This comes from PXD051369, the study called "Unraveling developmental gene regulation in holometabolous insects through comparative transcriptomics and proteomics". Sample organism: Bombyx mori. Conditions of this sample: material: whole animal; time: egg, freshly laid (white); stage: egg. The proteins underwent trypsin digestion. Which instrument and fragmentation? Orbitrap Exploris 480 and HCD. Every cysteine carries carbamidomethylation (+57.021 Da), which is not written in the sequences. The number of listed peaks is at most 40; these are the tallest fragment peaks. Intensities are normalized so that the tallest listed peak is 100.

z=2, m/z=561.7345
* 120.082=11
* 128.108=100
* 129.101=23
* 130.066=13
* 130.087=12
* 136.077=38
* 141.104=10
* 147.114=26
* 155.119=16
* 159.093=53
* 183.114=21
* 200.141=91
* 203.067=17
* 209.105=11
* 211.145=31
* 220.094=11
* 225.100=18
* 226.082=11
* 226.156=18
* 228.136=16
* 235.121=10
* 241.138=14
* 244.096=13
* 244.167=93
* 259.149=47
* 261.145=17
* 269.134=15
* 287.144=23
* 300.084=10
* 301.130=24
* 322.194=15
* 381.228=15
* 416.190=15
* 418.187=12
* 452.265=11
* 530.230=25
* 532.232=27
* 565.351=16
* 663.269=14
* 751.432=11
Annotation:
- y2, 220.09
- b2, 287.14
- b3, 416.19
- b4, 530.23
- y2-NH3, 203.07
- b2-H2O, 269.13
- a1, 128.11
- a2, 259.15
Putative IDs: {"[Acetyl]-LMENMQNNS": "about even, 55%"}